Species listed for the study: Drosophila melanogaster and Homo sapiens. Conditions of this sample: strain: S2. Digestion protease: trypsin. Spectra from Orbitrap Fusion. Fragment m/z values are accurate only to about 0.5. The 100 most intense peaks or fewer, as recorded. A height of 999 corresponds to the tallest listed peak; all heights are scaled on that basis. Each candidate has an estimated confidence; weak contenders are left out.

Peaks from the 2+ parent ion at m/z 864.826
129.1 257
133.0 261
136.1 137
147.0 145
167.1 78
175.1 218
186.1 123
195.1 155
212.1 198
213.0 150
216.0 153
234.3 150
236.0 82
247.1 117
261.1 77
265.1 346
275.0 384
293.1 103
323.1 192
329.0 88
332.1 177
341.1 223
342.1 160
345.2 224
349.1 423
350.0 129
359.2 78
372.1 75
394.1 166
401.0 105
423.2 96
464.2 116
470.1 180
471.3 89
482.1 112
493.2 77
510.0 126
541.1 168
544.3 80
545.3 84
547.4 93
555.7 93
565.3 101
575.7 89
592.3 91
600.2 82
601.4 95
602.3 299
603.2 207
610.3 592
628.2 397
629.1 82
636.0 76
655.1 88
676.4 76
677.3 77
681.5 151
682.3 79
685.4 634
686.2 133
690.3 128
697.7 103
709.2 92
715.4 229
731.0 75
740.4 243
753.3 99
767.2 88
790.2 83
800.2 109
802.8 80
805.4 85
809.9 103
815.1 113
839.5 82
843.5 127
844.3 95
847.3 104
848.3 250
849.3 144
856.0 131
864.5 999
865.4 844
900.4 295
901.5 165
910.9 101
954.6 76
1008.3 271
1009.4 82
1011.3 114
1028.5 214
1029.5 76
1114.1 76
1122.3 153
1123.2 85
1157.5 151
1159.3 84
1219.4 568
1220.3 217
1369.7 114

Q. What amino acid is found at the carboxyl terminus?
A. It is lysine (K).

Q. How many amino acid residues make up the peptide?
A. 14 amino acid residues.

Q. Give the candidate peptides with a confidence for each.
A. EYGC(cam)PNC(cam)GYSFC(cam)SK
Assignment confidence: firm, 99%

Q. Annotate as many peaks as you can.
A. 610.3 y_10(2+), 1219.4 y_10, 628.2 y_5, 275.0 b_2-H2O, 265.1 a_2, 1008.3 y_8, 129.1 y_1-H2O, 848.3 y_7, 1220.3 y_10 iso1, 332.1 b_3-H2O, 541.1 y_4, 394.1 y_3, 216.0 y_2-H2O, 1122.3 y_9, 147.0 y_1, 849.3 y_7 iso1, 136.1 Imm-Y, 856.0 p-H2O(2+), 690.3 y_11(2+), 510.0 b_4, 482.1 a_4, 800.2 y_13(2+), 293.1 b_2, 1123.2 y_9 iso1, 629.1 y_5 iso1, 1009.4 y_8 iso1

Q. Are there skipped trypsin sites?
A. The peptide contains none.

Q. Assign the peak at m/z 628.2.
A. m/z 628.2 is assigned as y_5, that is, the last 5 residues (SFCSK), charge 1+.